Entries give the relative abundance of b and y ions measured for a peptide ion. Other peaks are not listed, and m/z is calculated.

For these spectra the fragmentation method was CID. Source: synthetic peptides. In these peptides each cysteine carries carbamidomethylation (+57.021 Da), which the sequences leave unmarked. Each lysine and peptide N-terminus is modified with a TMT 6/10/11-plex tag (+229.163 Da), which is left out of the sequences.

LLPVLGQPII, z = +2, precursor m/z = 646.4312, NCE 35
245.186: 1.0 "y2"; 342.239: 54.0 "y3"; 343.254: 9.0 "b1"; 456.338: 9.0 "b2"; 470.297: 3.0 "y4"; 527.319: 7.0 "y5"
553.391: 1.0 "b3"; 640.403: 2.0 "y6"; 652.460: 5.0 "b4"; 765.544: 16.0 "b5"; 822.565: 4.0 "b6"; 836.524: 6.0 "y8"
949.608: 4.0 "y9"; 950.624: 100.0 "b7"

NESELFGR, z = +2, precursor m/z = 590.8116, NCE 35
175.119: 5.0 "y1"; 232.140: 4.0 "y2"; 344.213: 18.0 "b1"; 379.209: 7.0 "y3"; 473.256: 44.0 "b2"; 492.293: 77.0 "y4"
560.288: 21.0 "b3"; 621.336: 5.0 "y5"; 689.330: 100.0 "b4"; 708.367: 50.0 "y6"; 802.414: 70.0 "b5"; 837.410: 15.0 "y7"
949.483: 35.0 "b6"; 1006.504: 28.0 "b7"

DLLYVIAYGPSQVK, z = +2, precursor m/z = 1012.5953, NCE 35
345.197: 13.0 "b1"; 376.276: 18.0 "y1"; 458.281: 18.0 "b2"; 475.344: 10.0 "y2"; 571.365: 40.0 "b3"; 603.403: 6.0 "y3"
690.435: 4.0 "y4"; 734.429: 66.0 "b4"; 787.488: 48.0 "y5"; 833.497: 91.0 "b5"; 844.509: 100.0 "y6"; 946.581: 78.0 "b6"
1017.618: 42.0 "b7"; 1078.609: 70.0 "y8"; 1180.682: 37.0 "b8"; 1191.693: 55.0 "y9"; 1237.703: 21.0 "b9"; 1290.762: 26.0 "y10"
1453.825: 20.0 "y11"; 1549.846: 2.0 "b12"; 1566.909: 5.0 "y12"; 1648.915: 5.0 "b13"; 1679.993: 3.0 "y13"

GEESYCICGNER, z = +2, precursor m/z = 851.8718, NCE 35
287.192: 16.2 "b1"; 304.162: 2.7 "y2"; 416.234: 54.1 "b2"; 475.226: 24.3 "y4"; 545.277: 75.7 "b3"; 579.737: 8.1 "y9^2"
632.309: 37.8 "b4"; 635.257: 35.1 "y5"; 644.258: 2.7 "y10^2"; 748.341: 29.7 "y6"; 795.372: 59.5 "b5"; 908.371: 45.9 "y7"
955.403: 83.8 "b6"; 1068.487: 70.3 "b7"; 1071.435: 43.2 "y8"; 1158.467: 100.0 "y9"; 1228.518: 45.9 "b8"; 1285.539: 10.8 "b9"
1287.509: 43.2 "y10"; 1399.582: 18.9 "b10"; 1416.552: 10.8 "y11"; 1528.625: 56.7 "b11"

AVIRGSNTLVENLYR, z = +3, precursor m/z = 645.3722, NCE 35
301.207: 3.9 "b1"; 335.234: 11.8 "b4^2"; 338.182: 5.9 "y2"; 400.276: 15.7 "b2"; 451.266: 3.9 "y3"; 464.282: 7.8 "b7^2"
513.360: 11.8 "b3"; 514.806: 17.7 "b8^2"; 565.309: 54.9 "y4"; 571.348: 41.2 "b9^2"; 604.817: 2.0 "y10^2"; 620.882: 41.2 "b10^2"
633.328: 21.6 "y11^2"; 669.461: 2.0 "b4"; 685.404: 58.8 "b11^2"; 694.352: 35.3 "y5"; 711.378: 2.0 "y12^2"; 742.425: 82.4 "b12^2"
767.920: 5.9 "y13^2"; 793.420: 37.3 "y6"; 798.967: 100.0 "b13^2"; 813.514: 3.9 "b6"; 817.455: 13.7 "y14^2"; 880.499: 21.6 "b14^2"
906.504: 17.7 "y7"; 1007.552: 7.8 "y8"; 1121.595: 3.9 "y9"; 1141.689: 2.0 "b9"; 1240.757: 3.9 "b10"; 1265.648: 11.8 "y11"

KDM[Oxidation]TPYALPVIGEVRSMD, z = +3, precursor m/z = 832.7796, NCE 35
294.218: 3.0 "b1^2"; 352.117: 33.0 "y3"; 425.249: 3.0 "b3^2"; 453.721: 2.0 "y8^2"; 475.773: 9.0 "b4^2"; 508.218: 3.0 "y4"
524.299: 2.0 "b5^2"; 551.782: 8.0 "y10^2"; 587.428: 17.0 "b1"; 605.831: 21.0 "b6^2"; 607.287: 28.0 "y5"; 608.324: 13.0 "y11^2"
641.349: 80.0 "b7^2"; 643.842: 8.0 "y12^2"; 697.891: 96.0 "b8^2"; 702.455: 15.0 "b2"; 725.374: 6.0 "y13^2"; 736.329: 10.0 "y6"
746.418: 8.0 "b9^2"; 773.900: 14.0 "y14^2"; 793.351: 33.0 "y7"; 795.952: 14.0 "b10^2"; 824.424: 9.0 "y15^2"; 849.490: 3.0 "b3"
852.494: 8.0 "b11^2"; 881.005: 3.0 "b12^2"; 897.942: 8.0 "y16^2"; 906.435: 26.0 "y8"; 945.526: 16.0 "b13^2"; 950.538: 5.0 "b4"
955.455: 1.0 "y17^2"; 995.060: 3.0 "b14^2"; 1005.503: 10.0 "y9"; 1047.591: 7.0 "b5"; 1073.111: 2.0 "b15^2"; 1102.556: 100.0 "y10"
1116.627: 2.0 "b16^2"; 1182.147: 2.0 "b17^2"; 1210.654: 2.0 "b6"; 1215.640: 9.0 "y11"; 1281.691: 4.0 "b7"; 1286.677: 6.0 "y12"
1394.775: 9.0 "b8"; 1491.828: 2.0 "b9"; 1546.793: 5.0 "y14"; 1794.876: 2.0 "y16"

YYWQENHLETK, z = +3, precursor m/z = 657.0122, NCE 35
360.229: 1.0 "y4^2"; 376.276: 24.0 "y1"; 393.234: 3.0 "b1"; 428.758: 9.0 "y5^2"; 477.323: 45.0 "y2"; 485.780: 16.0 "y6^2"
550.301: 4.0 "y7^2"; 556.297: 8.0 "b2"; 606.366: 97.0 "y3"; 614.330: 8.0 "y8^2"; 625.793: 100.0 "b7^2"; 682.335: 32.0 "b8^2"
707.370: 2.0 "y9^2"; 719.450: 58.0 "y4"; 742.376: 8.0 "b3"; 746.857: 43.0 "b9^2"; 788.901: 11.0 "y10^2"; 797.380: 10.0 "b10^2"
856.509: 5.0 "y5"; 870.435: 18.0 "b4"; 970.552: 7.0 "y6"; 999.477: 21.0 "b5"; 1113.520: 26.0 "b6"

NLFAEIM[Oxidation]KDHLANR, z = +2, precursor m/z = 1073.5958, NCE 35
344.213: 4.0 "b1"; 360.199: 2.0 "y3"; 457.297: 7.0 "b2"; 473.283: 4.0 "y4"; 604.366: 4.0 "b3"; 610.342: 100.0 "y5"
675.403: 8.0 "b4"; 711.415: 2.0 "b8^2"; 725.369: 7.0 "y6"; 736.398: 4.0 "y10^2"; 768.928: 1.0 "b9^2"; 804.445: 14.0 "b5"
837.458: 2.0 "b10^2"; 894.000: 3.0 "b11^2"; 901.993: 3.0 "y13^2"; 917.529: 9.0 "b6"; 929.518: 6.0 "b12^2"; 986.540: 22.0 "b13^2"
1064.565: 46.0 "b7"; 1082.627: 5.0 "y7"; 1229.662: 4.0 "y8"; 1342.746: 2.0 "y9"; 1421.823: 6.0 "b8"; 1471.789: 8.0 "y10"
1536.850: 73.0 "b9"; 1542.826: 3.0 "y11"; 1673.909: 5.0 "b10"; 1689.894: 4.0 "y12"; 1786.993: 4.0 "b11"; 1802.979: 1.0 "y13"
1858.030: 2.0 "b12"; 1972.073: 4.0 "b13"

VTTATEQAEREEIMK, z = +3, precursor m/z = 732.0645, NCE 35
329.239: 14.0 "b1"; 375.225: 4.0 "y4^2"; 376.276: 38.0 "y1"; 430.286: 18.0 "b2"; 507.316: 28.0 "y2"; 517.797: 43.0 "y6^2"
531.334: 12.0 "b3"; 582.318: 3.0 "y7^2"; 602.371: 19.0 "b4"; 617.837: 7.0 "y8^2"; 620.400: 28.0 "y3"; 658.854: 10.0 "b10^2"
681.866: 71.0 "y9^2"; 703.419: 13.0 "b5"; 723.375: 97.0 "b11^2"; 746.387: 8.0 "y10^2"; 749.443: 15.0 "y4"; 787.897: 32.0 "b12^2"
796.911: 11.0 "y11^2"; 832.461: 45.0 "b6"; 844.439: 23.0 "b13^2"; 878.485: 17.0 "y5"; 882.954: 12.0 "y13^2"; 909.959: 11.0 "b14^2"
933.477: 100.0 "y14^2"; 960.520: 14.0 "b7"; 1031.557: 4.0 "b8"; 1034.587: 11.0 "y6"; 1160.600: 20.0 "b9"; 1163.629: 3.0 "y7"
1234.666: 9.0 "y8"; 1316.701: 1.0 "b10"; 1574.786: 1.0 "b12"

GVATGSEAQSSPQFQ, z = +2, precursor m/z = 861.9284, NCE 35
294.145: 5.0 "y2"; 386.260: 4.0 "b2"; 457.297: 5.0 "b3"; 519.256: 61.0 "y4"; 558.345: 4.0 "b4"; 606.288: 16.0 "y5"
615.366: 2.0 "b5"; 693.320: 12.0 "y6"; 702.398: 4.0 "b6"; 821.379: 10.0 "y7"; 831.441: 15.0 "b7"; 892.416: 5.0 "y8"
902.478: 14.0 "b8"; 1021.458: 1.0 "y9"; 1030.537: 35.0 "b9"; 1117.569: 26.0 "b10"; 1165.512: 2.0 "y11"; 1204.601: 100.0 "b11"
1266.560: 4.0 "y12"; 1337.597: 2.0 "y13"; 1429.712: 8.0 "b13"; 1576.781: 2.0 "b14"